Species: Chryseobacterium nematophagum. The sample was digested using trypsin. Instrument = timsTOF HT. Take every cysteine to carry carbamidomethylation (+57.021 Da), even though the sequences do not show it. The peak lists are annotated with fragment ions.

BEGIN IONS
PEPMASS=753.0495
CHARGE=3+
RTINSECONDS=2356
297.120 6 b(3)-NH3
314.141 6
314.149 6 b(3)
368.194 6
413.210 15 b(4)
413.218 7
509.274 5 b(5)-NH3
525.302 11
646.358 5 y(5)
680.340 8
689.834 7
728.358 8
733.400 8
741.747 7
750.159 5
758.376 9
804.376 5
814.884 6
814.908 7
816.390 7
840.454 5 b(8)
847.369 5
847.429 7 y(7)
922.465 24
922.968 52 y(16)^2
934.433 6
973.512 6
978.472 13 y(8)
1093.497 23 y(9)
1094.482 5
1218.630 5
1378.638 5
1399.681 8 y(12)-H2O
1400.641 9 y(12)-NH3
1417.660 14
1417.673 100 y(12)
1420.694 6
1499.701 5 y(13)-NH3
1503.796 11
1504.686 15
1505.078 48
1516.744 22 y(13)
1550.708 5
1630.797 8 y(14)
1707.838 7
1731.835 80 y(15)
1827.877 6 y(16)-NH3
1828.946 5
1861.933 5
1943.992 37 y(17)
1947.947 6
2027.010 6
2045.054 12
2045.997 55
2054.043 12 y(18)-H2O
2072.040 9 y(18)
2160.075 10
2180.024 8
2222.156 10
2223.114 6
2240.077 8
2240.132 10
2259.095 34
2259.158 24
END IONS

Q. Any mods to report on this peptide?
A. Yes: deamidation on N19.

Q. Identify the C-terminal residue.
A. Arginine (R).

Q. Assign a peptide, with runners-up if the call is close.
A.
  ANQVITNVPNIDMNSDLKN[+0.9840]R [0.90]
  ANQVITNVPNIDMN[+0.9840]SDLKNR [0.05]

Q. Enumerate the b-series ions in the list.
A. b3, b4 and b8.

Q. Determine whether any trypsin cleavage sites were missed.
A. Cleavage was missed after K18, for a total of 1.